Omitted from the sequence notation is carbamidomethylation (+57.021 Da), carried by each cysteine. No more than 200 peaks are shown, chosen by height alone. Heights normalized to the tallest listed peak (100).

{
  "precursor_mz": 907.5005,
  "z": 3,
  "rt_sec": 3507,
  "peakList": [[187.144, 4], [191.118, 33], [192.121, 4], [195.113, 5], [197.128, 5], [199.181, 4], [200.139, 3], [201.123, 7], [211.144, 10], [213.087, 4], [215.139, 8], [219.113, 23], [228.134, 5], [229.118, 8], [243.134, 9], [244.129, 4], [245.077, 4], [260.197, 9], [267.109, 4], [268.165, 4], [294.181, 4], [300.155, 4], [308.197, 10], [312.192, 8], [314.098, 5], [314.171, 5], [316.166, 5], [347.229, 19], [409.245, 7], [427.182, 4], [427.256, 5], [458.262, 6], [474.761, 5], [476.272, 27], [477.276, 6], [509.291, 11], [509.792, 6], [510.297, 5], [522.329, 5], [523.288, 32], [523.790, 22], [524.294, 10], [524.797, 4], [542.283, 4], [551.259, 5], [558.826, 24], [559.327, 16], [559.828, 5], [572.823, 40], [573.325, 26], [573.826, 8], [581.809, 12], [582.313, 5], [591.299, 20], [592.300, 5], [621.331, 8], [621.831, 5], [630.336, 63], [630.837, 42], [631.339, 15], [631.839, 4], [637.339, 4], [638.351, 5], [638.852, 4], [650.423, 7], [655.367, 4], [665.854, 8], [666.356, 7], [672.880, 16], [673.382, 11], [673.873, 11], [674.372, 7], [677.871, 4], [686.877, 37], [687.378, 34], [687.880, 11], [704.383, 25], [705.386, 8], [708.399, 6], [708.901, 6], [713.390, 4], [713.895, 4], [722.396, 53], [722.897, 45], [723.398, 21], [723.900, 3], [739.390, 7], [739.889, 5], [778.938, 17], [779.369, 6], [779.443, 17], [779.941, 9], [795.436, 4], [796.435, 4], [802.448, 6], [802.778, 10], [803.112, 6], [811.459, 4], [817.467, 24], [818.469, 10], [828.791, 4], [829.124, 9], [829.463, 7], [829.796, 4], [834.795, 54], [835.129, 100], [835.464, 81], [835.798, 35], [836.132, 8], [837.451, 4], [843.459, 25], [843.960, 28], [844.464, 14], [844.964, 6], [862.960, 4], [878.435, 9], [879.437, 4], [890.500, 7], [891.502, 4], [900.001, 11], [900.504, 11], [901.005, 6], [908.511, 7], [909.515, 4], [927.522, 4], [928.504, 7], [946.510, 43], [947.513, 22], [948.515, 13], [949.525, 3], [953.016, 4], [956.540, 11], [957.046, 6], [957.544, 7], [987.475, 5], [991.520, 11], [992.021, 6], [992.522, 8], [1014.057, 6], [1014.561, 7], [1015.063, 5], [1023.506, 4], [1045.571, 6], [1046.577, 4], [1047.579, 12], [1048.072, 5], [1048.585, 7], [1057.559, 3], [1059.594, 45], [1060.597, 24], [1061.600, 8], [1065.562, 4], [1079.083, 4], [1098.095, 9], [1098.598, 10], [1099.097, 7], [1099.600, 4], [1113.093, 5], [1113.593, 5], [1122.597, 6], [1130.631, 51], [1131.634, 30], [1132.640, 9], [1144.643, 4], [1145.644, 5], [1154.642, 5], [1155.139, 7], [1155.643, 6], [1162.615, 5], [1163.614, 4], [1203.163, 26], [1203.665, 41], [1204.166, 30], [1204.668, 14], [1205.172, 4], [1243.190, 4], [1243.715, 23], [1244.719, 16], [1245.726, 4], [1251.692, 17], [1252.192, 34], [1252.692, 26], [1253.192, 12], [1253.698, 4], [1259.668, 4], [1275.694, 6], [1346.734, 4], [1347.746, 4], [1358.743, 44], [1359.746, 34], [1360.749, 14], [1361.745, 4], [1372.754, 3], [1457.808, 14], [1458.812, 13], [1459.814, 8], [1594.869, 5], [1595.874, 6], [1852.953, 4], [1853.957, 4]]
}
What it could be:
1. FAPPLTLKEEHVDIAIEILDESIK: 0.99
Modified residues: none; Formula: C125H202N28O39; Calculated mass: 2719.4684 Da; Mass error: +4.1 ppm; Taxon: Coprothermobacter proteolyticus
Labelled peaks: 260.197 = y2 | 347.229 = y3 | 476.272 = y4 | 591.299 = y5 | 704.383 = y6 | 817.467 = y7 | 946.510 = y8 | 1059.594 = y9 | 1130.631 = y10 | 1243.715 = y11 | 1358.743 = y12 | 1457.808 = y13 | 1594.869 = y14 | 1852.953 = y16 | 1047.579 = y18^2 | 1098.095 = y19^2 | 1154.642 = y20^2 | 1203.163 = y21^2 | 802.448 = y21^3 | 1251.692 = y22^2 | 834.795 = y22^3 | 219.113 = b2 | 316.166 = b3 | 739.390 = b13^2 | 458.262 = y4-H2O | 928.504 = y8-H2O | 191.118 = a2 | 1360.749 = precursor^2 | 294.181 = int(PLT-H2O) | 300.155 = int(DIA) | 308.197 = int(PPL) | 312.192 = int(PLT) | 314.171 = int(AIE) | 409.245 = int(PPLT) | 427.256 = int(IAIE) | 522.329 = int(PPLTL) | 650.423 = int(PPLTLK) | 192.121 = a2 isotope | 477.276 = y4 isotope | 592.300 = y5 isotope | 705.386 = y6 isotope | 739.889 = b13^2 isotope | 802.778 = y21^3 isotope | 803.112 = y21^3 2nd isotope | 818.469 = y7 isotope | 835.129 = y22^3 isotope | 835.464 = y22^3 2nd isotope | 835.798 = y22^3 3rd isotope | 947.513 = y8 isotope | 948.515 = y8 2nd isotope | 949.525 = y8 3rd isotope | 1048.072 = y18^2 isotope | 1060.597 = y9 isotope | 1061.600 = y9 2nd isotope | 1098.598 = y19^2 isotope | 1099.097 = y19^2 2nd isotope | 1099.600 = y19^2 3rd isotope | 1131.634 = y10 isotope | 1132.640 = y10 2nd isotope | 1155.139 = y20^2 isotope | 1155.643 = y20^2 2nd isotope | 1203.665 = y21^2 isotope | 1204.166 = y21^2 2nd isotope | 1204.668 = y21^2 3rd isotope | 1244.719 = y11 isotope | 1245.726 = y11 2nd isotope | 1252.192 = y22^2 isotope | 1252.692 = y22^2 2nd isotope | 1253.192 = y22^2 3rd isotope | 1359.746 = y12 isotope | 1458.812 = y13 isotope | 1459.814 = y13 2nd isotope | 1595.874 = y14 isotope | 1853.957 = y16 isotope

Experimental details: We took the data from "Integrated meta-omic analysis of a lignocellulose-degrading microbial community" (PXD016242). The sample: organism: SEM1b microbial consortium (Ruminiclostridium thermocellum, Coprothermobacter proteolyticus, Methanothermobacter thermautotrophicus and others); material: cells from culture; medium: spruce cellulose medium; time: 23 h. The enzyme used for digestion was trypsin. The spectra come from Q Exactive, and fragmentation was by HCD.